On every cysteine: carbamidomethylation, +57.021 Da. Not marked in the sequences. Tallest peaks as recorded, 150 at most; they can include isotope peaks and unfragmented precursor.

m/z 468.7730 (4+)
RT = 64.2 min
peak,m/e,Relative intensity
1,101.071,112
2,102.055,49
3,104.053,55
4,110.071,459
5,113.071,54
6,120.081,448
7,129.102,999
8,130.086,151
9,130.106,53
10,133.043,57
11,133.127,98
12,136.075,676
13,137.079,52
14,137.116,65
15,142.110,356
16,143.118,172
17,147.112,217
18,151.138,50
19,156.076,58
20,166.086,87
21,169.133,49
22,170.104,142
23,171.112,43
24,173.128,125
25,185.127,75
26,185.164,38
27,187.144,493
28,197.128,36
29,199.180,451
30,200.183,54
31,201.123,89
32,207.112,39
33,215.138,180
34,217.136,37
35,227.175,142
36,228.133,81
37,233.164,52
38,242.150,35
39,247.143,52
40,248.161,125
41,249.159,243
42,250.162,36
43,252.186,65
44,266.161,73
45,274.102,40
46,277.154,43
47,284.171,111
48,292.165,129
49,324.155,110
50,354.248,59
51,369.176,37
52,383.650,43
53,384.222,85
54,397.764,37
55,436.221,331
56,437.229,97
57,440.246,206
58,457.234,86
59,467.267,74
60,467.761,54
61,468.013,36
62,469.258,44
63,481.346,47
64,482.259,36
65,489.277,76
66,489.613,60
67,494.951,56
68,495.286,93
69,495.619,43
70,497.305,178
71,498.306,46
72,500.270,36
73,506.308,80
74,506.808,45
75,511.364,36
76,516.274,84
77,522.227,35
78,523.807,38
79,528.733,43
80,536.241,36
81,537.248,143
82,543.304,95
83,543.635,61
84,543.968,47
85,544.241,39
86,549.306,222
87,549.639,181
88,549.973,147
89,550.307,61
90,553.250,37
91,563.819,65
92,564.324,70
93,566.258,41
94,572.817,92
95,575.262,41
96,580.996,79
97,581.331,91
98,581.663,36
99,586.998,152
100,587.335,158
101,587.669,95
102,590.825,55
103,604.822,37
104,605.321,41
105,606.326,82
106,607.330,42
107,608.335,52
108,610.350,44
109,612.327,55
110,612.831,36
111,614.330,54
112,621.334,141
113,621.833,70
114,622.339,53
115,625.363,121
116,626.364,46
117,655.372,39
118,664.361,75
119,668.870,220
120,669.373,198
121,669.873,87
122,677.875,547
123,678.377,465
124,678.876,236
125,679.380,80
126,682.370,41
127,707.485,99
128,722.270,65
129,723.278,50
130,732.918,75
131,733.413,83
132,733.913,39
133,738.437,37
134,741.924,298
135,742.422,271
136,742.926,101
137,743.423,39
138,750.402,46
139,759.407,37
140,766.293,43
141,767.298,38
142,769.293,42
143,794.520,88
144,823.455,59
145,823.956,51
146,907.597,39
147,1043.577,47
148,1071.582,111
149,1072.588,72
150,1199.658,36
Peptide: ILYKLDDLVRPYVHK (0.99)
PTMs: none
Chemical formula: C89H142N22O22
Calculated mass: 1871.0669 Da
Precursor error: -2.1 ppm
Source protein: Splicing factor 3B subunit 1 (SF3B1, O75533)
Residues the ladder does not order: L8-V13
Assigned peaks:
- y1 +K, 147.112
- y2 +H, 284.171
- y8^2, 506.308
- y9^2 +D, 563.819
- y10^2 +D, 621.334
- y11^2 +L, 677.875
- y12^2 +K, 741.924
- y12^3, 494.951
- y13^2 +Y, 823.455
- y13^3, 549.306
- y14^3 +L, 586.998
- b2 +IL, 227.175
- y1-H2O, 129.102
- y1-NH3, 130.086
- y2-H2O, 266.161
- y10-H2O^2, 612.327
- y11-H2O^2, 668.870
- y12-H2O^2, 732.918
- y12-NH3^2, 733.413
- b11-NH3^2, 655.372
- a2, 199.180
- imm. H, 110.071
- imm. Y, 136.075
- y1-H2O 13C, 130.106
- imm. Y 13C, 137.079
- a2 13C, 200.183
- y12^3 13C, 495.286
- y12^3 13C2, 495.619
- y8^2 13C, 506.808
- y13^3 13C, 549.639
- y13^3 13C2, 549.973
- y13^3 13C3, 550.307
- y9^2 13C, 564.324
- y14^3 13C, 587.335
- y14^3 13C2, 587.669
- y10-H2O^2 13C, 612.831
- y10^2 13C, 621.833
- y10^2 13C2, 622.339
- y11-H2O^2 13C, 669.373
- y11-H2O^2 13C2, 669.873
- y11^2 13C, 678.377
- y11^2 13C2, 678.876
- y11^2 13C3, 679.380
- y12-NH3^2 13C, 733.913
- y12^2 13C, 742.422
- y12^2 13C2, 742.926
- y12^2 13C3, 743.423
- y13^2 13C, 823.956

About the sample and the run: The biological material was derived from Homo sapiens. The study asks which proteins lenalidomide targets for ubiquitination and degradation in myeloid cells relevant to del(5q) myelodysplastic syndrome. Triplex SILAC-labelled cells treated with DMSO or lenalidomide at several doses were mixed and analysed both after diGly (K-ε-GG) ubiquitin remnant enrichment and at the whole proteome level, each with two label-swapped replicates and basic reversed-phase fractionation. Experimental condition: extract: whole proteome; method: triplex SILAC (light/medium/heavy), basic reversed-phase fractionation, Q Exactive; silac mix: light lenalidomide 1 uM, medium lenalidomide 10 uM, heavy DMSO; fraction: 11. The protease used was trypsin. Precursor fragmentation: HCD.